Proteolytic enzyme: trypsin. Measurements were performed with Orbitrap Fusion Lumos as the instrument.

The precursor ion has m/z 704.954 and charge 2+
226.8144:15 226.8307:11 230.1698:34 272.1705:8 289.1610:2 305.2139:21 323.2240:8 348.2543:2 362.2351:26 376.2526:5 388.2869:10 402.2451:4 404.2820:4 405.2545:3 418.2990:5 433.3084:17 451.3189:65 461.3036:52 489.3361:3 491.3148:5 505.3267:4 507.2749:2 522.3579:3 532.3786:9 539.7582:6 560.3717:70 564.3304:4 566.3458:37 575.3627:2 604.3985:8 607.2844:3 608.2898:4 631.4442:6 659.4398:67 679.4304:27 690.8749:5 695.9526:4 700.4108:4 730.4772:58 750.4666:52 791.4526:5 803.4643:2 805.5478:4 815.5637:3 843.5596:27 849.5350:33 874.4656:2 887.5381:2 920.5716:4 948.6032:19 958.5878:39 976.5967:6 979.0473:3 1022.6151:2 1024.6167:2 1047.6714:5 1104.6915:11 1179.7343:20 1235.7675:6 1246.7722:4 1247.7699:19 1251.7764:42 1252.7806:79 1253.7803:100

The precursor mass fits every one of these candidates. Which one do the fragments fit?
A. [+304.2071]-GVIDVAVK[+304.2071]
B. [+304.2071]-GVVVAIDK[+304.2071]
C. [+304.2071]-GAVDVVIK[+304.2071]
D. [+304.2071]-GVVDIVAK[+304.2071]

It's B: [+304.2071]-GVVVAIDK[+304.2071].

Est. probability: 99%
Interpreted peaks:
451.3189  y1
566.3458  y2
679.4304  y3
750.4666  y4
849.5350  y5
948.6032  y6
1047.6714  y7
362.2351  b1
461.3036  b2
560.3717  b3
659.4398  b4
730.4772  b5
843.5596  b6
958.5878  b7
433.3084  a2
532.3786  a3
631.4442  a4
815.5637  a6
695.9526  precursor-H2O^2+
305.2139  whole tag